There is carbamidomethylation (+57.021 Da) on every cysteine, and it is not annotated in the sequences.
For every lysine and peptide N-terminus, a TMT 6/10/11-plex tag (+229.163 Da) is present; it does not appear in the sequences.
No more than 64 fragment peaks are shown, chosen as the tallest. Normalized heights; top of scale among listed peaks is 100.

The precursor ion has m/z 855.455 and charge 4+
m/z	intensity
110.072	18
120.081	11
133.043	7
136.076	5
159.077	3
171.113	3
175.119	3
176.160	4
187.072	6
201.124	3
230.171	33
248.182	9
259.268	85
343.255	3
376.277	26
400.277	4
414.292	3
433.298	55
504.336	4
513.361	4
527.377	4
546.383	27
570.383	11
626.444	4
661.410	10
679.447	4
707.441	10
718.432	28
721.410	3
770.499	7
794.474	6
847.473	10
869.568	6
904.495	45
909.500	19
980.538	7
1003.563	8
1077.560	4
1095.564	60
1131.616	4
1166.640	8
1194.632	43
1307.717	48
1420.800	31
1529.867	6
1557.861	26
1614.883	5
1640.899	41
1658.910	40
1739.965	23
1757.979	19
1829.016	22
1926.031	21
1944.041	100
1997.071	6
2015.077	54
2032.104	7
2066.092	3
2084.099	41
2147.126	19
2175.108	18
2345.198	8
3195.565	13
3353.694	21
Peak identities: y_1 +K (376.277) | y_2 +G (433.298) | y_3 +I (546.383) | y_4 +D (661.410) | y_5 +G (718.432) | y_6 +E (847.473) | y_7 +G (904.495) | y_8 +V (1003.563) | y_10 +GA (1131.616) | b_2 +GL (400.277) | b_3 +L (513.361) | b_4 +G (570.383) | b_5 +H (707.441) | b_6 +S (794.474) | b_7 +D (909.500) | b_8 +A (980.538) | b_9 +D (1095.564) | b_10 +V (1194.632) | b_11 +L (1307.717) | b_12 +L (1420.800) | b_13 +H (1557.861) | b_14 +T (1658.910) | b_15 +V (1757.979) | b_16 +A (1829.016) | b_17 +D (1944.041) | b_18 +A (2015.077) | b_19 +C (2175.108) | b_21 +LG (2345.198) | b_9-H2O (1077.560) | b_14-H2O (1640.899) | b_15-H2O (1739.965) | b_17-H2O (1926.031) | b_18-H2O (1997.071) | a_5 (679.447) | a_10 (1166.640) | a_13 (1529.867) | a_19 (2147.126) | int DA-CO (159.077) | int LG (171.113) | int DA (187.072) | int TV (201.124) | imm. H (110.072) | imm. C(cam) (133.043) | intact tag (230.171)
Putative peptide: GLLGHSDADVLLHTVADACLGAVGEGDIGK
Chance of being right: 0.99
Modified residues: only the fixed ones
Molecular formula: C142[13C]8H246N38[15N]2O48S
Calculated monoisotopic mass: 3417.7968 Da
Explained intensity: 80%
Backbone bonds with an ion: 28 of 29
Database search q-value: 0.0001
From protein: 2-C-methyl-D-erythritol 2,4-cyclodiphosphate synthase (ispF, Q06756)
Protein's organism: Bacillus subtilis
Stretches of unproven order: G1-L2

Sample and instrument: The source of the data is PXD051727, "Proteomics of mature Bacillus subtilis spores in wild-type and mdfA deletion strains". The sample derives from Bacillus subtilis PY79. Conditions of this sample: strain: PY79; material: mature spores; extract: high pH reversed-phase peptide fraction; fraction: 4. Digest: trypsin. What were the spectra measured on? Orbitrap Fusion.